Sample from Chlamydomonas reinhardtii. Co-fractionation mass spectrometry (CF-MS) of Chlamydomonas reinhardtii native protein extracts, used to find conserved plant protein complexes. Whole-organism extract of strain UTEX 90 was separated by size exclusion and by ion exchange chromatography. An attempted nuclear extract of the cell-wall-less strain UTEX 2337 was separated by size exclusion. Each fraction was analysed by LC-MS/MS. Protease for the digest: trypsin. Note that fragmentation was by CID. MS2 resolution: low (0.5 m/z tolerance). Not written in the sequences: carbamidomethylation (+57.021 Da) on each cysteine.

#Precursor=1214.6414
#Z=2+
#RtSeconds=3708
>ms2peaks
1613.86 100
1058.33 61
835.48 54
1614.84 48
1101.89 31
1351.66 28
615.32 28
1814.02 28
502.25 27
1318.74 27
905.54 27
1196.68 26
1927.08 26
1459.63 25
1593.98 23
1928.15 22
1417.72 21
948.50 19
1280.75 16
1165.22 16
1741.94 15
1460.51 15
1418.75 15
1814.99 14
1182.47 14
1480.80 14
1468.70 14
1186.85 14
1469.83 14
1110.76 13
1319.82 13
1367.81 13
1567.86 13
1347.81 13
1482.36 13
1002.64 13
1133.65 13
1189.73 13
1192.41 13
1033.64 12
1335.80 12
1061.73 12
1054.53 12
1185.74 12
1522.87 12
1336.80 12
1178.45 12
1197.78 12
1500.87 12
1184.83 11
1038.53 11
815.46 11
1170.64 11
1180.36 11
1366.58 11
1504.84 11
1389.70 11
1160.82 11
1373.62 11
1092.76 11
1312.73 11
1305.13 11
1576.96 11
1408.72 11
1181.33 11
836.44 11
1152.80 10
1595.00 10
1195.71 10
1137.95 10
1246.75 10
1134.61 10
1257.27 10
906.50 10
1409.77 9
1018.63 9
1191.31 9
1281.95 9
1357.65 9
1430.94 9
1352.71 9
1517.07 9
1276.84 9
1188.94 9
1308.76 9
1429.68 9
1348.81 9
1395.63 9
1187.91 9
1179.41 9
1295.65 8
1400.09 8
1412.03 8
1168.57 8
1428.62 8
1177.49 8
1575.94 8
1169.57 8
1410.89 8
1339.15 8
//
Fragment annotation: 502.25 y4; 615.32 y5; 835.48 y7; 948.50 y8; 1061.73 y9; 1189.73 y10; 1318.74 y11; 1417.72 y12; 1613.86 y14; 1741.94 y15; 1058.33 y18++; 1101.89 y19++; 815.46 b7; 1110.76 b10; 1367.81 b12; 1480.80 b13; 1593.98 b14; 1814.02 b16; 1927.08 b17; 1575.94 b14-H2O; 836.44 y7 iso1; 1319.82 y11 iso1; 1418.75 y12 iso1; 1595.00 b14 iso1; 1614.84 y14 iso1; 1814.99 b16 iso1; 1928.15 b17 iso1
Rank 1: LLSPEFQPVVEQLIGYLPDDR
Probability: 99%
Chemical formula: C112H174N26O34; Error: -0.1 ppm; Backbone bonds with an ion: 12 of 20; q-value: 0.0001; From protein: RNA helicase (CHLRE_04g223850v5, A8IT25); Protein positions: 185-205; Organism: Chlamydomonas reinhardtii; Order taken from the database: P4-F6, P8-V9, G15-Y16, P18-R21